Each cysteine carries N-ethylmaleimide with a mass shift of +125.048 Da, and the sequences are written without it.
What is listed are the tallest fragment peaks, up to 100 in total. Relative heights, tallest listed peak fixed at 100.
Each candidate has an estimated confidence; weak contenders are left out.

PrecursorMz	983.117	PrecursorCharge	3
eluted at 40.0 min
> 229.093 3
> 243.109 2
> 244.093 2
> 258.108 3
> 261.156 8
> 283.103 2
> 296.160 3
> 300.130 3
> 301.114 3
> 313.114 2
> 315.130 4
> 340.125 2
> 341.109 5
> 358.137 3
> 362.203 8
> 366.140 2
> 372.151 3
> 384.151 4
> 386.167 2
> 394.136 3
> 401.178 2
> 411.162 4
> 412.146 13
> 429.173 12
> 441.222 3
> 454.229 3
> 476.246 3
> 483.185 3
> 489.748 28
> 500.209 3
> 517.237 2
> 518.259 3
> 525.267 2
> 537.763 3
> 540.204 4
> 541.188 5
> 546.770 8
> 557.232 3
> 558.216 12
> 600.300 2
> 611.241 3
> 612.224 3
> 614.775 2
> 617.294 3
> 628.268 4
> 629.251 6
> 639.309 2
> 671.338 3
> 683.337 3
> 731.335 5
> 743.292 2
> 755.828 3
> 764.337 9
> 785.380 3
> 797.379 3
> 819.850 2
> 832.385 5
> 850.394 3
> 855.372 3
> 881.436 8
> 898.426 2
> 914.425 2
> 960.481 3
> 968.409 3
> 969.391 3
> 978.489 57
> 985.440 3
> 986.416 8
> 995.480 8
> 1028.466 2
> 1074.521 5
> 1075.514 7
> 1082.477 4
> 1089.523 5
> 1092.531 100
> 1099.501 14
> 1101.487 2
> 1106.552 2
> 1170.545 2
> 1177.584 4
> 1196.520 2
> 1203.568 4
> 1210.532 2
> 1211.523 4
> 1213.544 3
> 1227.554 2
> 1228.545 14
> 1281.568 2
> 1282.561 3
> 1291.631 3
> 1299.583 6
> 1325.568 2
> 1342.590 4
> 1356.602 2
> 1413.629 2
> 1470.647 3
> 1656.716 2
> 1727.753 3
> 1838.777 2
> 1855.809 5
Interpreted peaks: y1 +K(gg) = 261.156, y2 +T = 362.203, y3 +N = 476.246, y4 +Y = 639.309, y6 +GT = 797.379, y7 +T = 898.426, y8 +P = 995.480, y9 +P = 1092.531, y9++ = 546.770, y11 +AQ = 1291.631, b3 +(ac)-SAN = 315.130, b4 +N = 429.173, b5 +E = 558.216, b6 +A = 629.251, b7 +N = 743.292, b9 +KD = 986.416, b10 +L = 1099.501, b11 +E = 1228.545, b11++ = 614.775, b12 +A = 1299.583, b13 +G = 1356.602, b14 +N = 1470.647, b15++ +G = 764.337, b16 +E = 1656.716, b17 +A = 1727.753, b18 +Q = 1855.809, y9-H2O = 1074.521, y9-NH3 = 1075.514, y9-H2O++ = 537.763, y10-NH3 = 1203.568, b4-H2O = 411.162, b4-NH3 = 412.146, b5-H2O = 540.204, b5-NH3 = 541.188, b6-H2O = 611.241, b6-NH3 = 612.224, b9-H2O = 968.409, b9-NH3 = 969.391, b10-NH3 = 1082.477, b11-H2O = 1210.532, b11-NH3 = 1211.523, b12-H2O = 1281.568, b12-NH3 = 1282.561, b15-NH3++ = 755.828, b16-H2O++ = 819.850, b17-H2O++ = 855.372, b18-NH3 = 1838.777, b24-H2O++ = 1227.554, a4 = 401.178, internal NN = 229.093, internal AGN = 243.109, internal NE = 244.093, internal EAG = 258.108, internal NGE-H2O = 283.103, internal PPT = 296.160, internal ANN = 300.130, internal NGE = 301.114, internal NNE-H2O = 340.125, internal NNE = 358.137, internal EAGN = 372.151, internal GEAQ = 386.167, internal PPTGT = 454.229, internal PPTGTY = 617.294
Top hit: (ac)-SANNEANKDLEAGNGEAQPPTGTYNTK(gg) (prob. 99%)
Modified residues: acetylation on the N-terminus and a diglycine remnant of ubiquitin on K27 | Calculated monoisotopic mass: 2946.3228 Da | Explained intensity: 66% | Measured neutral mass: 2946.329 Da

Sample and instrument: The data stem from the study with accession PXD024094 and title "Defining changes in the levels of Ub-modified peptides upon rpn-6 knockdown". Origin (species): Caenorhabditis elegans. Recorded for this sample: material: whole worms; genotype: wild type; time: day 5 of adulthood; extract: diGly (K-ε-GG) peptide enrichment; treatment: vector RNAi (control). The proteins were cleaved with trypsin. Run on Q Exactive HF, fragmented with HCD.